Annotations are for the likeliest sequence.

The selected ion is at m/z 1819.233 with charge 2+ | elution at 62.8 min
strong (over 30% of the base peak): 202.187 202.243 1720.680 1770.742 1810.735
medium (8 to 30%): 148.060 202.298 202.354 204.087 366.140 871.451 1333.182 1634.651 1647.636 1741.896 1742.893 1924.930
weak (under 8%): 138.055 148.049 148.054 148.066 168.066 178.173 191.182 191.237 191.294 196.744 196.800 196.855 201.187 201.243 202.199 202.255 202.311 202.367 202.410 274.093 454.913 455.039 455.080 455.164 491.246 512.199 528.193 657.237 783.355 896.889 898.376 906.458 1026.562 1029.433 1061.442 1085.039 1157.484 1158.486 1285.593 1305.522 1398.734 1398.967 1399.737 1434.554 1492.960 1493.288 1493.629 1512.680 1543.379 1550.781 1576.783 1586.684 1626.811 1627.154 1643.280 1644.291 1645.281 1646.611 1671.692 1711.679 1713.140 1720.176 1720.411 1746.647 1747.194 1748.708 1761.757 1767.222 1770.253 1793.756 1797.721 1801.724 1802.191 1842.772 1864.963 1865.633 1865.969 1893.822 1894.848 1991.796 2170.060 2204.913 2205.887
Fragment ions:
y4+: 491.246
y6+ +YE: 783.355
y7+ +D: 898.376
y8+ +Y: 1061.442
y10+ +ED: 1305.522
y11+ +E: 1434.554
y13+ +PD: 1646.611
y29++: 1720.176
b9+: 1029.433
b10+ +Q: 1157.484
b11+ +K: 1285.593
b18+: 1991.796
y29-NH3++: 1711.679
b18-H3PO4+: 1893.822
precursor-H3PO4++: 1770.253
precursor-NH3++: 1810.735
b10+ 13C: 1158.486
Proposed sequence: TPGDFNYAYQKPENAAGS[+79.9663]PDEEDYDYESQEK
Probability: 0.90
Calculated mass: 3636.4366 Da; Intensity explained: 12%; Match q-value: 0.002; Protein match: Microtubule-associated protein 1B (Map1b, P14873); Taxon: Mus musculus; Order not shown by the fragments: T1-P2, G3-Y9, P12-S18, P19-D20, E22-D23, Y26-E27, S28-K31

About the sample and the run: Recorded for this sample: organism: Mus musculus; material: brain; treatment: hexosaminidase. The enzyme used for digestion was trypsin. For these measurements the instrument was Orbitrap Fusion Lumos and fragmentation was done by HCD.